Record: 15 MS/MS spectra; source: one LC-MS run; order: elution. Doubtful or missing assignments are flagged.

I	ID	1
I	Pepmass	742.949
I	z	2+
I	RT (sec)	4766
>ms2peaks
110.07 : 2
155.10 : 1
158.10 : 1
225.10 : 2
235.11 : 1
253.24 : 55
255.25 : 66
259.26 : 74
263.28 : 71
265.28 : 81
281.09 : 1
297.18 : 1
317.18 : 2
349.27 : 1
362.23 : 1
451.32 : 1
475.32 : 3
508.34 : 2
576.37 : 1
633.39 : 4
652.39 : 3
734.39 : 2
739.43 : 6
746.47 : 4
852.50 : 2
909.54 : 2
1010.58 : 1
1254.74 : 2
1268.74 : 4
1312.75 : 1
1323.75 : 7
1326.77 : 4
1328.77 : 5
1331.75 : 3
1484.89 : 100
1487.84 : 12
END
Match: [TMTpro]-GLTGISGSGK[TMTpro] (prob. 0.90)
Interpreted peaks: 451.32 y1; 475.32 b2; 508.34 y2; 576.37 b3; 633.39 b4; 652.39 y4; 739.43 y5; 746.47 b5; 852.50 y6; 909.54 y7; 1010.58 y8; 1484.89 prec

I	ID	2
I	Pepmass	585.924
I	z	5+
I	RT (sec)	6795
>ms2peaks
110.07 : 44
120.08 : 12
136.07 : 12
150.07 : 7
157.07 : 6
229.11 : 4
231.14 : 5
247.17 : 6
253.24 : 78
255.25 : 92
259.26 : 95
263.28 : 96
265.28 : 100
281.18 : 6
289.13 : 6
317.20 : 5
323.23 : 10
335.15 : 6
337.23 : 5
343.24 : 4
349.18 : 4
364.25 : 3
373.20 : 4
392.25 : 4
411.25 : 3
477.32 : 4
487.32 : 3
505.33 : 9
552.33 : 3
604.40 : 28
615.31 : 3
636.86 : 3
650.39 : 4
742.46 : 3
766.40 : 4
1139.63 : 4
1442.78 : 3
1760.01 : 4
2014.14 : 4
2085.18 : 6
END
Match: [TMTpro]-RPSTAAAQRPAAGPESRRLSGWAAR isolated at M+1 (prob. 0.55); alternatively [TMTpro]-RPSTAAAQ[Deamidated]RPAAGPESRRLSGWAAR (prob. 0.05)
Interpreted peaks for the first candidate: 317.20 y3; 1139.63 b19²⁺; 1442.78 y13

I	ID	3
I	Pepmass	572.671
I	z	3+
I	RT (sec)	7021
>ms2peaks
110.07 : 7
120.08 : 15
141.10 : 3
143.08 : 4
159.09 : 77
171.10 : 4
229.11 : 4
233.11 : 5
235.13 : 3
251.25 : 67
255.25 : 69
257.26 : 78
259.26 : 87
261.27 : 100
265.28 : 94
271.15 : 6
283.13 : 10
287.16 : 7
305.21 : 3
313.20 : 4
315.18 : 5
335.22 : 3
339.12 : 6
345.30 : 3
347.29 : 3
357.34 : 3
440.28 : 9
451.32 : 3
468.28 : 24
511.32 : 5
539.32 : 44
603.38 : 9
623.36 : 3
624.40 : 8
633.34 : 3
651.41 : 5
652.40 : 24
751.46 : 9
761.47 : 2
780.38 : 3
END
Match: [TMTpro]-YALVWGTST[Dehydrated]K[TMTpro] (prob. 0.50); alternatively [TMTpro]-YALVWGTS[Dehydrated]TK[TMTpro] (prob. 0.35)
Interpreted peaks for the first candidate: 159.09 immonium W; 305.21 tag ion; 440.28 a1; 451.32 y1; 468.28 b1; 511.32 a2; 539.32 b2; 603.38 y3-H2O; 624.40 a3; 652.40 b3; 751.46 b4

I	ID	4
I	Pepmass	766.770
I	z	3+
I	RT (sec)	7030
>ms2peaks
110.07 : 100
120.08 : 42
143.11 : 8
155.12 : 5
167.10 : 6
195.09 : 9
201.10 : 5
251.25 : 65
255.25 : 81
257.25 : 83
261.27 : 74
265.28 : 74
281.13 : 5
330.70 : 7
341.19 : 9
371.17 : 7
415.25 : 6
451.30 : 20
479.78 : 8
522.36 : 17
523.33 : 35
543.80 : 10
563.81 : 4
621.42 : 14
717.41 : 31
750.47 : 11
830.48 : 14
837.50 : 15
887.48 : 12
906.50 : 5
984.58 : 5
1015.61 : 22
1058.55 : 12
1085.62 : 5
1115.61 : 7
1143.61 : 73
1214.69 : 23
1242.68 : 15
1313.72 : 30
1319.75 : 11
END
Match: [TMTpro]-AFHGLAGGAGVAFSEVAK[TMTpro] isolated at M+1 (prob. 0.99)
Interpreted peaks: 110.07 immonium H; 120.08 immonium F; 522.36 y2; 543.80 b9²⁺; 621.42 y3; 717.41 b4; 750.47 y4; 830.48 b5; 837.50 y5; 984.58 y6; 1143.61 b10; 1214.69 a11; 1242.68 b11; 1313.72 b12

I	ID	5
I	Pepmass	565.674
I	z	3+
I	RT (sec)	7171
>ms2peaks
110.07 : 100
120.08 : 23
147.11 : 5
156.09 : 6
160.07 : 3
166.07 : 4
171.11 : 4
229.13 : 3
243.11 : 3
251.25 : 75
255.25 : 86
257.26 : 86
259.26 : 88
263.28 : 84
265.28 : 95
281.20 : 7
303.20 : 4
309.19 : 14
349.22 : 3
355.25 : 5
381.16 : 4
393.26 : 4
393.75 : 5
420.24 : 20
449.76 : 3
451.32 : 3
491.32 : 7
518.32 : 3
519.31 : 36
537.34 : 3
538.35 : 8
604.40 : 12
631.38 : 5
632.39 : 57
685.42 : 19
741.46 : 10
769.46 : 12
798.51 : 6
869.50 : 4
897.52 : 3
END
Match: [TMTpro]-DVLHQIFSK[TMTpro] (prob. 0.99)
Interpreted peaks: 110.07 immonium H; 120.08 immonium F; 420.24 b1; 451.32 y1; 491.32 a2; 519.31 b2; 538.35 y2; 604.40 a3; 632.39 b3; 685.42 y3; 741.46 a4; 769.46 b4; 798.51 y4; 897.52 b5

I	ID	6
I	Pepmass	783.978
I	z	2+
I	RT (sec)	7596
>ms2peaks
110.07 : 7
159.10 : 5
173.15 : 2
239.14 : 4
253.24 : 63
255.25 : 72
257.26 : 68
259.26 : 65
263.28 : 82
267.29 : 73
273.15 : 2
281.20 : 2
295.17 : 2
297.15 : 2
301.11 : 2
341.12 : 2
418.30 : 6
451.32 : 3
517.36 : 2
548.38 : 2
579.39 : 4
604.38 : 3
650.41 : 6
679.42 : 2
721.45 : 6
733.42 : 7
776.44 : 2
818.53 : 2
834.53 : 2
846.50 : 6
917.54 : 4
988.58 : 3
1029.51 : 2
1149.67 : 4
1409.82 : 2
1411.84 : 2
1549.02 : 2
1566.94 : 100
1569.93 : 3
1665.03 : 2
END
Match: [TMTpro]-LWELAAQK[TMTpro] (prob. 0.90)
Interpreted peaks: 418.30 b1; 451.32 y1; 579.39 y2; 604.38 b2; 650.41 y3; 721.45 y4; 733.42 b3; 834.53 y5; 846.50 b4; 917.54 b5; 988.58 b6; 1149.67 y7; 1566.94 prec

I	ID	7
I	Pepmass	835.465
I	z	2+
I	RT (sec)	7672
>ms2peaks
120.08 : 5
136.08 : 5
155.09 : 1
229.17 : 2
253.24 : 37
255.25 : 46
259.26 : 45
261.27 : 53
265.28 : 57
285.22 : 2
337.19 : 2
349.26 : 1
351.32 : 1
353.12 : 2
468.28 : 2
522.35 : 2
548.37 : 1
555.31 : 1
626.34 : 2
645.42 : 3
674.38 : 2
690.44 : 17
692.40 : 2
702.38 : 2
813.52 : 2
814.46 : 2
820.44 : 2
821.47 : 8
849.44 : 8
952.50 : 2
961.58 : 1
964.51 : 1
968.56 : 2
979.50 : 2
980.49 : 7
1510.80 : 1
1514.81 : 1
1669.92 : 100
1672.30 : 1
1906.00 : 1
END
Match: [TMTpro]-YSFFMPAAK[TMTpro] (prob. 0.75)
Interpreted peaks: 120.08 immonium F; 136.08 immonium Y; 468.28 b1; 522.35 y2; 555.31 b2; 674.38 a3; 690.44 y4; 702.38 b3; 849.44 b4; 968.56 y6; 980.49 b5; 1669.92 prec

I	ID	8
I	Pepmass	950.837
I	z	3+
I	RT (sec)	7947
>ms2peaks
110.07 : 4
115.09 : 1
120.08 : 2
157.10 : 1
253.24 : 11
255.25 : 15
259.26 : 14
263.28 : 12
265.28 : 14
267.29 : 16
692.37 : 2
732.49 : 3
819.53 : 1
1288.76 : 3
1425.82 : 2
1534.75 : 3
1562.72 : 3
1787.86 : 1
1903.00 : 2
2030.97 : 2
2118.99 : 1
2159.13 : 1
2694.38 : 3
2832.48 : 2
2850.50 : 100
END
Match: [TMTpro]-C[Carbamidomethyl]INPTFIC[Carbamidomethyl]DHPQIMSPLAK[TMTpro] (prob. 0.90)
Interpreted peaks: 110.07 immonium H; 120.08 immonium F; 692.37 b3; 732.49 y4; 819.53 y5; 1288.76 y9; 1425.82 y10; 1787.86 b12; 2159.13 y16; 2850.50 prec

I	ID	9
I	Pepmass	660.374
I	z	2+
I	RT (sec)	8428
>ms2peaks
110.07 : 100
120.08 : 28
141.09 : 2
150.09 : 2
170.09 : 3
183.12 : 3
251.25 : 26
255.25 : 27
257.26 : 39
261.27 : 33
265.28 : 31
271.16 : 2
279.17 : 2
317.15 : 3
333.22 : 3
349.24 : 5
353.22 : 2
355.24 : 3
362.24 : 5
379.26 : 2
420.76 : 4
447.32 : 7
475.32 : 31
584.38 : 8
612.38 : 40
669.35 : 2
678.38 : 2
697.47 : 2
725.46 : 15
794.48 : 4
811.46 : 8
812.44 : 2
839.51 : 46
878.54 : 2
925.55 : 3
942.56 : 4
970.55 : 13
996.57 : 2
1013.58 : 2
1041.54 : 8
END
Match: [TMTpro]-GLHLNMAFI (prob. 0.99)
Interpreted peaks: 110.07 immonium H; 120.08 immonium F; 279.17 y2; 362.24 b1; 447.32 a2; 475.32 b2; 584.38 a3; 612.38 b3; 697.47 a4; 725.46 b4; 839.51 b5; 970.55 b6

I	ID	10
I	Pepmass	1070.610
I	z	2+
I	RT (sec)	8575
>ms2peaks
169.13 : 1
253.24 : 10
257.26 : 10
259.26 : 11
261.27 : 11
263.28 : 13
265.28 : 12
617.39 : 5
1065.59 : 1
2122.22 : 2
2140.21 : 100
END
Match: [TMTpro]-NVVPVFDNLMQQK[TMTpro] (prob. 0.60)
Interpreted peaks: 617.39 b3; 1065.59 y6; 2140.21 prec

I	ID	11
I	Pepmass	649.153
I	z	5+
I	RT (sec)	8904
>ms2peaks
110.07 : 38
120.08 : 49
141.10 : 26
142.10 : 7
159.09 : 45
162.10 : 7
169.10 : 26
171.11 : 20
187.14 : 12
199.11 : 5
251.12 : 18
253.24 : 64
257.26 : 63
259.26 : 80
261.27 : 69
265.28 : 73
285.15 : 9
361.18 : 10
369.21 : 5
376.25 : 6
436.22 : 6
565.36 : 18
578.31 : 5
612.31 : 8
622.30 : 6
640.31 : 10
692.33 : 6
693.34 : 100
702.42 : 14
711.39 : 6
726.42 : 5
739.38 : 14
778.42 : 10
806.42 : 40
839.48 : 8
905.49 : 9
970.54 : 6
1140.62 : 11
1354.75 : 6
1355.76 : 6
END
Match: [TMTpro]-ADSDIVPPASTWVFPTLGIMHHNK[TMTpro] (prob. 0.99)
Interpreted peaks: 110.07 immonium H; 120.08 immonium F; 159.09 immonium W; 369.21 internal-PTLG; 376.25 b1; 565.36 y2; 578.31 b3; 640.31 internal-PPASTW; 693.34 b4; 702.42 y3; 778.42 a5; 806.42 b5; 839.48 y4; 905.49 b6; 1140.62 y7; 1354.75 y9; 1355.76 y9 isotope

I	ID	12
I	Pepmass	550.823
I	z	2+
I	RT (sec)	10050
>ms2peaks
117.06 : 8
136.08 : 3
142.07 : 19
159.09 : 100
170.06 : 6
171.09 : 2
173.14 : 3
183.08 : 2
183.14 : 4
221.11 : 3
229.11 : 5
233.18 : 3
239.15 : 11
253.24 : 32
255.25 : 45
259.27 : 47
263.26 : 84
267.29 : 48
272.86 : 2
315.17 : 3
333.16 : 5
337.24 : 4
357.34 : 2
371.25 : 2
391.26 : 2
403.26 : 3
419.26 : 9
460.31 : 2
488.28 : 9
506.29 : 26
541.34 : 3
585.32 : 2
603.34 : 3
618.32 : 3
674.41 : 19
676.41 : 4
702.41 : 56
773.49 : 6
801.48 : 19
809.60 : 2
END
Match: none found

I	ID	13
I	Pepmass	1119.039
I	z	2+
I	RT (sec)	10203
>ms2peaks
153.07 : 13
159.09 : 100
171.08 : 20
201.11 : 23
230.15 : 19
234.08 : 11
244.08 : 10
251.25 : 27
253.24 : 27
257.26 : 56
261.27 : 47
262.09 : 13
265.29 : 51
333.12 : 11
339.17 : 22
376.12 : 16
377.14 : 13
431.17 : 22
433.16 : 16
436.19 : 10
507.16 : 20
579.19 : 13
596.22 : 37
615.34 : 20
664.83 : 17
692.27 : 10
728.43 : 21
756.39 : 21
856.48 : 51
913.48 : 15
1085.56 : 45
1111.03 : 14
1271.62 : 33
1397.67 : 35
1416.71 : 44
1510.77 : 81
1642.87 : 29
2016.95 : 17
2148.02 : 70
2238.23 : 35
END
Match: [TMTpro]-FYIQGGDWGSLIC[Carbamidomethyl]TNMA (prob. 0.99)
Interpreted peaks: 159.09 immonium W; 376.12 internal-C[Carbamidomethyl]TN; 436.19 y4; 507.16 internal-C[Carbamidomethyl]TNM; 579.19 y5-NH3; 596.22 y5; 615.34 b2; 692.27 y6-NH3; 728.43 b3; 856.48 b4; 1085.56 b7; 1271.62 b8; 1397.67 b10-H2O; 1510.77 b11-H2O; 2016.95 b15; 2148.02 b16

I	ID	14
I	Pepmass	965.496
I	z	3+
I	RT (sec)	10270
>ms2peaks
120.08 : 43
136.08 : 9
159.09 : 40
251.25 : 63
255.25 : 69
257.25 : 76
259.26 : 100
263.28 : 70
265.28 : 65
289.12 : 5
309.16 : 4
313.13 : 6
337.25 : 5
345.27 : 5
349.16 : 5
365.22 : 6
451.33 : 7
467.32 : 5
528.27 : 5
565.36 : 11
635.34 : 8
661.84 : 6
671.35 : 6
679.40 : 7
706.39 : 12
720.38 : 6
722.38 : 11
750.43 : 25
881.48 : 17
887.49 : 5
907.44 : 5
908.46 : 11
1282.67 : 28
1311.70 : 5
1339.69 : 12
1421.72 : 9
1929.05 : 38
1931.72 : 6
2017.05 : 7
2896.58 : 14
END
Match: no reliable match

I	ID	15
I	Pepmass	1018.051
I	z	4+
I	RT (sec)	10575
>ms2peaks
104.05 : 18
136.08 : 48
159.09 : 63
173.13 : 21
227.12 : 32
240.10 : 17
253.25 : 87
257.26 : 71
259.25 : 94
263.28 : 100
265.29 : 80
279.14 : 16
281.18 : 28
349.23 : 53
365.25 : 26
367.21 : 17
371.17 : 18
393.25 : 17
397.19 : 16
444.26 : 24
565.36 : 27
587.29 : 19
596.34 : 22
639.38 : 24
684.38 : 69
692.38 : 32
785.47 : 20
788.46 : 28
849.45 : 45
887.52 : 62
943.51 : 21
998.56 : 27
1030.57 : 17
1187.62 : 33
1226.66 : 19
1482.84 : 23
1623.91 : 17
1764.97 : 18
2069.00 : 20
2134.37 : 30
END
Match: [TMTpro]-SPWLVGNELTVADVVLWSVLQQTGDGSGVAPANVQR isolated at M+2 (prob. 0.55)
Interpreted peaks: 159.09 immonium W; 684.38 y6; 788.46 b4; 887.52 b5; 998.56 y10; 1187.62 b8; 1482.84 b11-H2O

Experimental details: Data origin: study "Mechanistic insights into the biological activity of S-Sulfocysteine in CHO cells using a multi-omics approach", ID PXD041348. Source species: Cricetulus griseus. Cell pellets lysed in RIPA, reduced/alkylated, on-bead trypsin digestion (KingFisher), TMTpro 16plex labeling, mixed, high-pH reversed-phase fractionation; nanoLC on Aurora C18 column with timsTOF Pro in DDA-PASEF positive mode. Conditions of this sample: run type: fraction series; strain: CHO-K1 GS; material: cells; extract: tryptic peptides, high pH reversed-phase fraction; fraction: fraction 4. Cleaved with trypsin. The measurements were made on timsTOF Pro.